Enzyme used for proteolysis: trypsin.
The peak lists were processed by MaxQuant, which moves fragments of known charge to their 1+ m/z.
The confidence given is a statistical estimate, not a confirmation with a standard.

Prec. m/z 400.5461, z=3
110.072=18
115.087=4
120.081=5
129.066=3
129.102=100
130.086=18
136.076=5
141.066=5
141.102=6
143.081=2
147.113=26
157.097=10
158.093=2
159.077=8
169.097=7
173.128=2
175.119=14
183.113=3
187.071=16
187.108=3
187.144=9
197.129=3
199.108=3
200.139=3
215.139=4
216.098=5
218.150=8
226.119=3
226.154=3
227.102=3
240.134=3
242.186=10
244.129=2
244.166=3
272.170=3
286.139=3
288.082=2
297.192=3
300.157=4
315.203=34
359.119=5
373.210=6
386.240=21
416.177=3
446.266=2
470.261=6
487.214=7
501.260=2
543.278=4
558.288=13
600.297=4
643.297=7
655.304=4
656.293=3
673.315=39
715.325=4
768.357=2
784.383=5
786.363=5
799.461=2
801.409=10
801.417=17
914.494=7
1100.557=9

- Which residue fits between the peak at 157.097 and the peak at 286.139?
  It works out to 129.042, which fits glutamate (E) (residue mass 129.043).

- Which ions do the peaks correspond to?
  * 147.113 = y1
* 218.150 = y2
* 315.203 = y3
* 386.240 = y4
* 558.288 = y6
* 673.315 = y7
* 801.409 = y8
* 914.494 = y9
* 1100.557 = y11
* 157.097 = b2
* 286.139 = b3
* 130.086 = y1-NH3
* 200.139 = y2-H2O
* 297.192 = y3-H2O
* 655.304 = y7-H2O
* 656.293 = y7-NH3
* 784.383 = y8-NH3
* 129.102 = a2
* 141.102 = internal AP-CO
* 159.077 = internal GE-CO
* 169.097 = internal AP
* 187.071 = internal GE
* 240.134 = internal APA
* 242.186 = internal LK
* 244.129 = internal KN[Deamidated]
* 288.082 = internal N[Deamidated]GD
* 300.157 = internal GEL
* 359.119 = internal N[Deamidated]GDA
* 416.177 = internal KN[Deamidated]GD

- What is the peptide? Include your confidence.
  VGELKN[Deamidated]GDAPAK 99%

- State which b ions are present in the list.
  b2 and b3.

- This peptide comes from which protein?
  SFRICE_008620 (SFRICE_008620, A0A2H1VCZ9, Spodoptera frugiperda), residues 322 to 333 (not unique: other genes encoding it, 1).

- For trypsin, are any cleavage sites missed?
  After K5; 1 in total.